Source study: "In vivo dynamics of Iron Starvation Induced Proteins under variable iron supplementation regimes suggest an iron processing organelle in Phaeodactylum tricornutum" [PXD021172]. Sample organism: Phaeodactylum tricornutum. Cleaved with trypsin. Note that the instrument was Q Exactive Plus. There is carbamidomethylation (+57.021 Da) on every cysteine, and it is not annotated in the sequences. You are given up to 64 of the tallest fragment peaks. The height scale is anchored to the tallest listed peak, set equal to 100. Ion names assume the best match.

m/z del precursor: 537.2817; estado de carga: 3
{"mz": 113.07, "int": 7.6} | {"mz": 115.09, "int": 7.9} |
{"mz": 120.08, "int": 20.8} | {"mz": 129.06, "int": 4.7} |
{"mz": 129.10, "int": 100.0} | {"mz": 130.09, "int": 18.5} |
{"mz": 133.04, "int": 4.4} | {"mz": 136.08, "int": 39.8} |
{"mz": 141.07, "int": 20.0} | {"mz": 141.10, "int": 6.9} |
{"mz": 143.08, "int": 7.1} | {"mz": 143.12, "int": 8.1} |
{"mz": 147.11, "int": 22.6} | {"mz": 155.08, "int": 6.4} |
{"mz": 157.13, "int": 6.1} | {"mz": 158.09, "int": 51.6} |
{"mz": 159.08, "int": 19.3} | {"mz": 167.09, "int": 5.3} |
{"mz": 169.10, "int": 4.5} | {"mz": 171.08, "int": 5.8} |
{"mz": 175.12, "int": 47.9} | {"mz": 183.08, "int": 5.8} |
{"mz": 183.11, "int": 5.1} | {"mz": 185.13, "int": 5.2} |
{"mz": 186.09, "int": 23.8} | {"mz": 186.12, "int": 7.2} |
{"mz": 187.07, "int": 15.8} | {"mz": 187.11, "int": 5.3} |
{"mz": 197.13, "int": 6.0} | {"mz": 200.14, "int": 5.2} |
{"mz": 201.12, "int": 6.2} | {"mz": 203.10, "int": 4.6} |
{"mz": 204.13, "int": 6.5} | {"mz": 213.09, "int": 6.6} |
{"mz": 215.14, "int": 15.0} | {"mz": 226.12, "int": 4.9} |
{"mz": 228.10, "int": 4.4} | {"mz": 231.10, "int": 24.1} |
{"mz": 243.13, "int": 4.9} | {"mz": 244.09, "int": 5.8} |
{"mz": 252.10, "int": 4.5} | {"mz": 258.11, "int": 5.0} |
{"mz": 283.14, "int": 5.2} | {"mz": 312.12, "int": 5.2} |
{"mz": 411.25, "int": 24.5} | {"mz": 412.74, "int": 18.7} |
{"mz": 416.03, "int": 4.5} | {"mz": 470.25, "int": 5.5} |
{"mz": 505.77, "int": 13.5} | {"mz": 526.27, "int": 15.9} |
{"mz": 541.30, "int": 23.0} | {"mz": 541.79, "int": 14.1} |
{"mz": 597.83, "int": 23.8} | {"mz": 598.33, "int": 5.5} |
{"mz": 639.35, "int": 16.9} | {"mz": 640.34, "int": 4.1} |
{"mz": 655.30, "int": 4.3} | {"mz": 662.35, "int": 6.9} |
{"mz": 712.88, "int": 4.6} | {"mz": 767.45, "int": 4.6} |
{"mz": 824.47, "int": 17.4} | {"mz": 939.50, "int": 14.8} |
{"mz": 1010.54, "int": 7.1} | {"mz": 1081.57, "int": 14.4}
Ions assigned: {"y1 +R": 175.12, "y3 +HV": 411.25, "y4 +D": 526.27, "y5 +I": 639.35, "y6 +K": 767.45, "y7 +G": 824.47, "y7++": 412.74, "y8 +D": 939.50, "y8++": 470.25, "y9 +A": 1010.54, "y9++": 505.77, "y10 +A": 1081.57, "y11++ +I": 597.83, "y12++ +E": 662.35, "y13++ +T": 712.88, "b2 +NA": 186.09, "a2": 158.09, "int(ADG)": 244.09, "int(AAD)": 258.11}
ID: NATEIAADGKIDHVR [99%]
Chemical formula: C67H112N22O24; Monoisotopic mass: 1608.8220 Da; Explained intensity: 38%; Organism: Phaeodactylum tricornutum; Measured neutral mass: 1608.823 Da